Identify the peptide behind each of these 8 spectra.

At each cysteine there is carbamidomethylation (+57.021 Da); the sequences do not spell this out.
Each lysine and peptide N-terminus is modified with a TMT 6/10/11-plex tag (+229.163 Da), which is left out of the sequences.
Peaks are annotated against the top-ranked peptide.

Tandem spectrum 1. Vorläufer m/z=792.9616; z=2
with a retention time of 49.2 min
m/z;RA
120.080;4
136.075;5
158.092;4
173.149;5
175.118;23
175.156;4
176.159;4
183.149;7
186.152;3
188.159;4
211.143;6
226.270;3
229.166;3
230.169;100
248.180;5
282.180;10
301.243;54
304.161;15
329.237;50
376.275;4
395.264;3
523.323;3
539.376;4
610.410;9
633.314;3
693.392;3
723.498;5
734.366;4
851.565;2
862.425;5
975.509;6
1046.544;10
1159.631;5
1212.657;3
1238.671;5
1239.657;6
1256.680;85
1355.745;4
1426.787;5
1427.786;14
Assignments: 175.118 [y1 +R], 304.161 [y2 +E], 633.314 [y5 +SIE], 734.366 [y6 +T], 862.425 [y7 +Q], 975.509 [y8 +L], 1046.544 [y9 +A], 1159.631 [y10 +L], 1256.680 [y11 +P], 329.237 [b1 +V], 539.376 [b3 +PL], 610.410 [b4 +A], 723.498 [b5 +L], 158.092 [y1-NH3], 1238.671 [y11-H2O], 1239.657 [y11-NH3], 301.243 [a1], 183.149 [internal PL-CO], 211.143 [internal PL], 282.180 [internal PLA], 395.264 [internal PLAL], 523.323 [internal PLALQ], 230.169 [cleaved tag]
Top candidate: VPLALQTSIEER
How sure: 99%

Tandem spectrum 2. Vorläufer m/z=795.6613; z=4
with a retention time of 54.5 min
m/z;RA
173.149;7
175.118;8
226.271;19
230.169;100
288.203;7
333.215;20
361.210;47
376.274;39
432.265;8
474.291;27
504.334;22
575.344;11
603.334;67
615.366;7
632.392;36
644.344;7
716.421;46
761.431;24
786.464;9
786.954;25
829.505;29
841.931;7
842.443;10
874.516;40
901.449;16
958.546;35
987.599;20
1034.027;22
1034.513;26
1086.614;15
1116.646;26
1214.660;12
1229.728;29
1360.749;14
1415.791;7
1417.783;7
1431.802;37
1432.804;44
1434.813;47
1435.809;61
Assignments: 175.118 [y1 +R], 288.203 [y2 +I], 841.931 [y13++], 1034.027 [y17++], 432.265 [b2 +TT], 644.344 [b4 +PD], 901.449 [b6 +QE], 230.169 [cleaved tag]
Top candidate: TTPDQELVPASEPVWERPWSVEEIR
How sure: 90%

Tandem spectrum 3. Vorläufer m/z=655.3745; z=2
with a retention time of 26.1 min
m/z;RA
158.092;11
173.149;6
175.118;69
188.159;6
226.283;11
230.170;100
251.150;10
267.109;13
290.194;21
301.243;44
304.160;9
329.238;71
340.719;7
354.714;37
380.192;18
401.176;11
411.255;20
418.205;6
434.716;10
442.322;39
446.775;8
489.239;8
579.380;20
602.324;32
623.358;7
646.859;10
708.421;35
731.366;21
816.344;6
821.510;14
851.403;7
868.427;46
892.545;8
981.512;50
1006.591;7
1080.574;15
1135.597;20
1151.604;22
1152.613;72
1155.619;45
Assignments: 175.118 [y1 +R], 304.160 [y2 +E], 418.205 [y3 +N], 489.239 [y4 +A], 602.324 [y5 +L], 731.366 [y6 +E], 868.427 [y7 +H], 434.716 [y7++], 981.512 [y8 +I], 329.238 [b1 +V], 442.322 [b2 +I], 579.380 [b3 +H], 708.421 [b4 +E], 354.714 [b4++], 821.510 [b5 +L], 411.255 [b5++], 892.545 [b6 +A], 446.775 [b6++], 1006.591 [b7 +N], 158.092 [y1-NH3], 401.176 [y3-NH3], 851.403 [y7-NH3], 301.243 [a1], 646.859 [prec-NH3++], 251.150 [internal IH], 267.109 [internal HE], 380.192 [internal IHE], 230.170 [cleaved tag]
Top candidate: VIHELANER
How sure: 99%

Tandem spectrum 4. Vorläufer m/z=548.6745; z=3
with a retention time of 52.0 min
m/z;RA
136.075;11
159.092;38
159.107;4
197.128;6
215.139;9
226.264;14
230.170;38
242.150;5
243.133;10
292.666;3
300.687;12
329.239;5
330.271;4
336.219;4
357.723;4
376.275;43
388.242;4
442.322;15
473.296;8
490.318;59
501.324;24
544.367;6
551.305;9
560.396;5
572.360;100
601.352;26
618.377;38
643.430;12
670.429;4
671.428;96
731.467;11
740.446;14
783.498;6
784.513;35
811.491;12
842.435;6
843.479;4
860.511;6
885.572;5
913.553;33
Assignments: 376.275 [y1 +K], 490.318 [y2 +N], 618.377 [y3 +Q], 731.467 [y4 +L], 860.511 [y5 +E], 388.242 [b2 +TG], 501.324 [b3 +L], 572.360 [b4 +A], 671.428 [b5 +V], 784.513 [b6 +L], 913.553 [b7 +E], 473.296 [y2-NH3], 601.352 [y3-NH3], 357.723 [y4-NH3++], 843.479 [y5-NH3], 544.367 [a4], 643.430 [a5], 215.139 [internal LE-CO], 242.150 [internal LQ], 243.133 [internal LE], 230.170 [cleaved tag]
Top candidate: TGLAVLELQNK
How sure: 99%

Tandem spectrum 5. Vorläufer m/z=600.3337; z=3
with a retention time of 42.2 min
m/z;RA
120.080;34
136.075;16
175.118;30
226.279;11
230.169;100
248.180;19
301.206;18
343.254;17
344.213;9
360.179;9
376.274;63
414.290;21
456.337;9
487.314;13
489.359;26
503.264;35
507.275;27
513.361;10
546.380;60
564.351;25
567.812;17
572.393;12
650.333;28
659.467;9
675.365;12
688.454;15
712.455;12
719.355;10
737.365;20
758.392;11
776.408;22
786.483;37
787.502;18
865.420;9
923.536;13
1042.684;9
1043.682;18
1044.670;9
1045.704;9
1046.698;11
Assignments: 376.274 [y1 +K], 489.359 [y2 +I], 546.380 [y3 +G], 659.467 [y4 +I], 503.264 [b3 +SAD], 650.333 [b4 +F], 737.365 [b5 +S], 865.420 [b6 +Q], 719.355 [b5-H2O], 120.080 [F immonium], 230.169 [cleaved tag]
Top candidate: SADFSQSTSIGIK
How sure: 99%

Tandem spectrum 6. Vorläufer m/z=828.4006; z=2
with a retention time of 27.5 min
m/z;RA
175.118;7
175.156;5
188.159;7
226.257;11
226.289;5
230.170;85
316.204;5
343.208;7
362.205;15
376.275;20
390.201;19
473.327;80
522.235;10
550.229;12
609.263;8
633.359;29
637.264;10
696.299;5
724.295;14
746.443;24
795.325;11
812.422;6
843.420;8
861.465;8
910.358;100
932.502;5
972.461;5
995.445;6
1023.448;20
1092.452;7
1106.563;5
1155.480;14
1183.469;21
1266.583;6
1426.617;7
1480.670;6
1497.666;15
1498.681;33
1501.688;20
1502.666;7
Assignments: 376.275 [y1 +K], 473.327 [y2 +P], 633.359 [y3 +C], 746.443 [y4 +I], 861.465 [y5 +D], 932.502 [y6 +A], 1106.563 [y8 +SS], 1266.583 [y9 +C], 390.201 [b1 +C], 550.229 [b2 +C], 637.264 [b3 +S], 724.295 [b4 +S], 795.325 [b5 +A], 910.358 [b6 +D], 1023.448 [b7 +I], 1183.469 [b8 +C], 362.205 [a1], 522.235 [a2], 609.263 [a3], 696.299 [a4], 995.445 [a7], 1155.480 [a8], 230.170 [cleaved tag]
Top candidate: CCSSADICPK
How sure: 99%

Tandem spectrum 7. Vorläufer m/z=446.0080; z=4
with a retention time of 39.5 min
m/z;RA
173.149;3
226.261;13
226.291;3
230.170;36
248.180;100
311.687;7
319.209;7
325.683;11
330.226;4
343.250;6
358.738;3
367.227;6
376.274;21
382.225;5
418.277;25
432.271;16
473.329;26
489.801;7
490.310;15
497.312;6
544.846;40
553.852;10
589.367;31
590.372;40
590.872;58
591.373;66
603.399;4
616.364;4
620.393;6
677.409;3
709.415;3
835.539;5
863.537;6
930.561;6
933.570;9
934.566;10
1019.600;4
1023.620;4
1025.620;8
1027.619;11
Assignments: 376.274 [y1 +K], 603.399 [y3 +LN], 367.227 [b1 +H], 325.683 [b3++ +PW], 382.225 [b4++ +I], 230.170 [cleaved tag]
Top candidate: HPWIAGDTALNK
How sure: 90%

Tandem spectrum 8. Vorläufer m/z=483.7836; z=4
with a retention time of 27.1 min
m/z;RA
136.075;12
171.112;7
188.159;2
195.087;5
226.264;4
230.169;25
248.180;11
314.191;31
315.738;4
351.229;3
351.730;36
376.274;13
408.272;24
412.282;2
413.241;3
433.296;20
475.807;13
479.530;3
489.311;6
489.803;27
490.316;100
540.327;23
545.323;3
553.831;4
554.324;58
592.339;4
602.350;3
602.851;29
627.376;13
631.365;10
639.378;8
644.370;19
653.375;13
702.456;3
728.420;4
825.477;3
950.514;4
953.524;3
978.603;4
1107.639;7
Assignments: 376.274 [y1 +K], 433.296 [y2 +G], 490.316 [y3 +G], 627.376 [y4 +H], 314.191 [y4++], 728.420 [y5 +T], 825.477 [y6 +P], 413.241 [y6++], 702.456 [b2 +KD], 351.730 [b2++], 408.272 [b3++ +L], 978.603 [b4 +Y], 489.803 [b4++], 1107.639 [b5 +E], 554.324 [b5++], 602.851 [b6++ +P], 653.375 [b7++ +T], 545.323 [b5-H2O++], 644.370 [b7-H2O++], 479.530 [prec-NH3++++], 195.087 [internal HG], 136.075 [Y immonium], 230.169 [cleaved tag]
Top candidate: KDLYEPTHGGK
How sure: 99%

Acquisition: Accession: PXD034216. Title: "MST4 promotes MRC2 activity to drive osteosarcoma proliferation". Sample source (organism): Homo sapiens. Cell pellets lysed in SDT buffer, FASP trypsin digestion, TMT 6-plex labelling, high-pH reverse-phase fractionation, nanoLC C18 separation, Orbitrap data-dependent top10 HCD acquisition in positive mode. The sample: strain: SaOS-2; material: osteosarcoma cells; tmt mix: MST4 overexpression and empty vector control, three replicates each. Proteins were cut into peptides with trypsin. MS2 spectra: HCD, acquired on Orbitrap Fusion.